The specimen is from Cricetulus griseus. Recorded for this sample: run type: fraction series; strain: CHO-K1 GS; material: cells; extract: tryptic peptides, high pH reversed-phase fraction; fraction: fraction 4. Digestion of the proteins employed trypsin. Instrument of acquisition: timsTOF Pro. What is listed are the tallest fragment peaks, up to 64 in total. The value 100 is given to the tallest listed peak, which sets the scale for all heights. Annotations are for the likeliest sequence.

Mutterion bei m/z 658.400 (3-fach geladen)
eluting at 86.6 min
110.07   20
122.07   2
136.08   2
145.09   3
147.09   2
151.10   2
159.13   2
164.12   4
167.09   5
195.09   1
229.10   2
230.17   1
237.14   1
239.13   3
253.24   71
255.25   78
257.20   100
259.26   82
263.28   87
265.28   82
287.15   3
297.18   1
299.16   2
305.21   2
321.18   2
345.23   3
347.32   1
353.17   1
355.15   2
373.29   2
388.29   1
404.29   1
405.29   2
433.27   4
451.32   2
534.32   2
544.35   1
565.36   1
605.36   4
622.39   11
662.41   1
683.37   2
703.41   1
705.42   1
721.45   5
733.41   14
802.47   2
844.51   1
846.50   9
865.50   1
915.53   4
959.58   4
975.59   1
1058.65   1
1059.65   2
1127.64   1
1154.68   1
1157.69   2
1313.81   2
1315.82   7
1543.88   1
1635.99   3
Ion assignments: y1 (451.32); y2 (565.36); y3 (622.39); y4 (721.45); y6 (915.53); b1 (433.27); b2 (534.32); b3 (605.36); b4 (733.41); b5 (846.50); b6 (959.58); b7 (1058.65); a4 (705.42); imm H (110.07); tag ion (305.21); b7 13C (1059.65)
Possible sequences:
1. [TMTpro]-QTAQLIVGHVGNK[TMTpro], probability 0.90
Mods: a TMTpro tag on the N-terminus and a TMTpro tag on K13
Chemical formula: C75[13C]14H151N21[15N]4O24
Bond coverage: 11 of 12
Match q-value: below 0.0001
Precursor neutral mass: 1972.178 Da